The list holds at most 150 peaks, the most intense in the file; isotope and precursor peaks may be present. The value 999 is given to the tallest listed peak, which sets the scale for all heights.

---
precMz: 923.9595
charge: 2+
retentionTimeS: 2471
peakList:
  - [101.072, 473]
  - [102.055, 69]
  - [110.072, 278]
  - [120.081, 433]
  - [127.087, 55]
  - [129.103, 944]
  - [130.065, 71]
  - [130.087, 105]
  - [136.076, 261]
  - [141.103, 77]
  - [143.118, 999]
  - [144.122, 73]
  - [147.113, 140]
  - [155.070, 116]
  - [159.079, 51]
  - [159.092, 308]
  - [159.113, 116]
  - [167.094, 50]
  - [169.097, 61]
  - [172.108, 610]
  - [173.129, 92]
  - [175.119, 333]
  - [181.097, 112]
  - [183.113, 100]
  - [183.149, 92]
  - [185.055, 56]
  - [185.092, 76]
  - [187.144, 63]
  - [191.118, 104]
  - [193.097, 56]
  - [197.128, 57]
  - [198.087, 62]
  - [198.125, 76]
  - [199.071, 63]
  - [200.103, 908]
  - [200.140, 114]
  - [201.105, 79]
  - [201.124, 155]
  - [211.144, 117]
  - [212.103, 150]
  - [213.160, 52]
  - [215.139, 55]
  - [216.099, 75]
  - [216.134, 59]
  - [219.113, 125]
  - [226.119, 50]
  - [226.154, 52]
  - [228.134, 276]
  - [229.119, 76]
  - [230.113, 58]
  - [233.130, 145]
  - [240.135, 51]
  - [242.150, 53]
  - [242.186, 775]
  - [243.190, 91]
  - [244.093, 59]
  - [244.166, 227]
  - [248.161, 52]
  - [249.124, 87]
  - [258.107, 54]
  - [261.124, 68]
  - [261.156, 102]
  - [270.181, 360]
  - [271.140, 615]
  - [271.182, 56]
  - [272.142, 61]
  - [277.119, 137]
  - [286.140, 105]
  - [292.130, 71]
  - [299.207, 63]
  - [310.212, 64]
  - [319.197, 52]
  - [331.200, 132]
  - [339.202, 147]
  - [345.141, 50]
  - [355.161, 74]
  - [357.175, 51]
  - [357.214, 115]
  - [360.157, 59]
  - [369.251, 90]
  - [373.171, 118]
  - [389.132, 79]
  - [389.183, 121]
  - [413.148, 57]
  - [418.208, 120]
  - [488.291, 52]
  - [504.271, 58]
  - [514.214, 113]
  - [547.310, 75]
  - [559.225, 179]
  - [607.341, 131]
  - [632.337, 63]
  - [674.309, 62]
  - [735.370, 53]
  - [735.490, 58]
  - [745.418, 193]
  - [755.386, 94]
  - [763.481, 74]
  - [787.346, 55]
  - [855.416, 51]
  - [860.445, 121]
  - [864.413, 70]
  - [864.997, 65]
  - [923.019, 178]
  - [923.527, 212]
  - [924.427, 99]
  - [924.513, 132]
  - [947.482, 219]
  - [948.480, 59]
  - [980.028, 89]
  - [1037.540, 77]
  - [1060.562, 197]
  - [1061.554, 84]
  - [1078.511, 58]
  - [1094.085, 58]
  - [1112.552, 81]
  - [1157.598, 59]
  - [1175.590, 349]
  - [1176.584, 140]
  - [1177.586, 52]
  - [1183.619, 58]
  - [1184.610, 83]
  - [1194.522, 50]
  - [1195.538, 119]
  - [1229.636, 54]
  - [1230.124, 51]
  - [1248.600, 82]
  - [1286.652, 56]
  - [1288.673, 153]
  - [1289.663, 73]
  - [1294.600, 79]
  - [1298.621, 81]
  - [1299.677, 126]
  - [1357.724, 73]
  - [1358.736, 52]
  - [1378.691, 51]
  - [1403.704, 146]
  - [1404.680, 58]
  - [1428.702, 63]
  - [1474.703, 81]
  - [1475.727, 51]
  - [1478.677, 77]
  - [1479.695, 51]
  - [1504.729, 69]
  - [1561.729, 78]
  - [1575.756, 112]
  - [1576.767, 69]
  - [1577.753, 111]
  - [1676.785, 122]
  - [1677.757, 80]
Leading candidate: [Carbamidomethyl]-LDSADIDLSDIQSLER
Est. probability: 85%
Not ruled out: none found
Elemental formula: C76H127N21O32 | Calculated monoisotopic mass: 1845.8956 Da | Precursor error: +4.8 ppm | Backbone bonds with an ion: 13 of 15 | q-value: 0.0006 | Measured neutral mass: 1845.904 Da | Order taken from the database: S13-E15
Annotated peaks: a1 = 143.118, imm. Q = 101.072, y10 = 1175.590, y1 = 175.119, y8 = 947.482, y9 = 1060.562, y6 = 745.418, y11 = 1288.673, y12 = 1403.704, y10 13C = 1176.584, y15 = 1676.785, y7 = 860.445, b3 = 373.171, b2 = 286.140, int. DSAD = 389.132, b3-H2O = 355.161, a1 13C = 144.122, imm. E = 102.055, y5 = 632.337, y8 13C = 948.480, y4 = 504.271, b7 = 787.346, y10 13C2 = 1177.586, int. DIQ = 357.175

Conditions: Species sampled: Methylomonas sp. Experimental condition: strain: DH-1; material: cells; medium: nitrate mineral salts medium with 20% methane. The digesting enzyme was trypsin. MS/MS on Q Exactive Plus, fragmentation by HCD.